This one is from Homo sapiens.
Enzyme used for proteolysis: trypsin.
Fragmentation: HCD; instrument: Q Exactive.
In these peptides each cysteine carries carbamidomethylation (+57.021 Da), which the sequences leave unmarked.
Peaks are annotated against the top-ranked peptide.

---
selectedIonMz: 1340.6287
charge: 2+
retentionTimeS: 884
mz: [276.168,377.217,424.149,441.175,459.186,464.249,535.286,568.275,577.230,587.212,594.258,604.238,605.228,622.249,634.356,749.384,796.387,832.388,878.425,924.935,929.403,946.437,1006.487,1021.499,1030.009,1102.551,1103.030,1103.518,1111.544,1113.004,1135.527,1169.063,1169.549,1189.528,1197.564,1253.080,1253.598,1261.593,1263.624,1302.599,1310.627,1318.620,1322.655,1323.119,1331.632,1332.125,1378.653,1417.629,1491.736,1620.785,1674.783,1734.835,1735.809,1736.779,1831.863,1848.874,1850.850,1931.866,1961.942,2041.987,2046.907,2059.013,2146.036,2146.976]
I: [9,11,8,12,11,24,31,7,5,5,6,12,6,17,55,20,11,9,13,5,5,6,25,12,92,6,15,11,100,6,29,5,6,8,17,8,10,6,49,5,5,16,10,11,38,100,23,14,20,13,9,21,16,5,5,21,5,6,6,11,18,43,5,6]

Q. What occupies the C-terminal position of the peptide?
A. Arginine (R)

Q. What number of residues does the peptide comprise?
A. It contains 24 residues.

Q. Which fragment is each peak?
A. y(2) +TR 276.168; y(3) +T 377.217; y(4) +S 464.249; y(5) +A 535.286; y(6) +V 634.356; y(7) +D 749.384; y(8) +E 878.425; y(9) +Q 1006.487; y(10) +E 1135.527; y(11) +K 1263.624; y(12) +D 1378.653; y(13) +L 1491.736; y(14) +E 1620.785; y(15) +N 1734.835; y(16) +N 1848.874; y(16)++ 924.935; y(17) +L 1961.942; y(18) +P 2059.013; y(18)++ 1030.009; y(19)++ +Y 1111.544; y(20)++ +D 1169.063; y(21)++ +G 1197.564; y(22)++ +Q 1261.593; b(5) 459.186; b(6) +Y 622.249; b(8) +PL 832.388; b(9) +N 946.437; b(11) +NE 1189.528; b(12) +L 1302.599; b(13) +D 1417.629; b(15) +KE 1674.783; b(17) +QE 1931.866; b(18) +D 2046.907; y(16)-NH3 1831.863; y(18)-NH3 2041.987; y(18)-NH3++ 1021.499; y(19)-NH3++ 1103.030; y(22)-NH3++ 1253.080; b(5)-H2O 441.175; b(6)-H2O 604.238; b(6)-NH3 605.228; b(9)-NH3 929.403; a(6) 594.258; prec-H2O++ 1331.632; prec-NH3++ 1332.125; int(PLNNE) 568.275

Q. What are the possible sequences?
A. TGQGDYPLNNELDKEQEDVASTTR, 0.99

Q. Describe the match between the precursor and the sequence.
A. Theory gives m/z 1340.6203; the error is then +6.3 ppm.

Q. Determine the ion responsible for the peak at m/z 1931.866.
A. The peak at m/z 1931.866 comes from b(17), that is, the first 17 residues (TGQGDYPLNNELDKEQE), charge 1+.

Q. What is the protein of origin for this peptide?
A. E3 UFM1-protein ligase 1 (UFL1, O94874), residues 746 to 769.